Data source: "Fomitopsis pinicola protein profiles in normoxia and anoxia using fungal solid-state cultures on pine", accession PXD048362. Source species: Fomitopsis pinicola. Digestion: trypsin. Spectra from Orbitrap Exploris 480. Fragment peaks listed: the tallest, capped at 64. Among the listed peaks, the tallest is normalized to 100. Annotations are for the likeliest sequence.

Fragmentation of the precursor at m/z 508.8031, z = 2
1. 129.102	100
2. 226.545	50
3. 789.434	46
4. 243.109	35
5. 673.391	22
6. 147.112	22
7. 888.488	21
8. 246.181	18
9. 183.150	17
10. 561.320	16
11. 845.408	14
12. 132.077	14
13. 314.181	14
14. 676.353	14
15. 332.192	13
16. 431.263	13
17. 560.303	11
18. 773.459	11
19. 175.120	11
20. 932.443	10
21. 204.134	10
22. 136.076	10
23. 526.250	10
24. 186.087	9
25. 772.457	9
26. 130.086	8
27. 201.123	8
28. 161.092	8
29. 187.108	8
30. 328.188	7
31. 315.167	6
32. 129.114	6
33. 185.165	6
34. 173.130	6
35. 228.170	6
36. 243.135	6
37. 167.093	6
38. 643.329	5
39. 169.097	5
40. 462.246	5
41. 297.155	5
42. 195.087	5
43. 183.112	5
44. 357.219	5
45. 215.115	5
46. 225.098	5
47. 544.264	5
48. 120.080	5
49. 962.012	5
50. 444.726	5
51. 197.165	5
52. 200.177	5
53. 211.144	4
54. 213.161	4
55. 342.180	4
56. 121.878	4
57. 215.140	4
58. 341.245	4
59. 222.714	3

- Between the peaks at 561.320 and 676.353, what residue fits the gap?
  The residue mass of aspartate (D) is 115.027, which matches the gap of 115.033.

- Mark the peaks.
  147.11	y1
246.18	y2
561.32	y5
676.35	y6
789.43	y7
228.17	b2
129.10	y1-H2O
130.09	y1-NH3
211.14	b2-NH3
200.18	a2
328.19	internal VID

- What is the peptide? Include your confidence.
    KVIDVSEVK: near certain, 99%
Likely co-fragmented peptide: GGQVLEVQGK (2+), giving y2 204.13, b3 243.11, y3 332.19, b4 342.18, y4 431.26, y5 560.30, y6 673.39, y7 772.46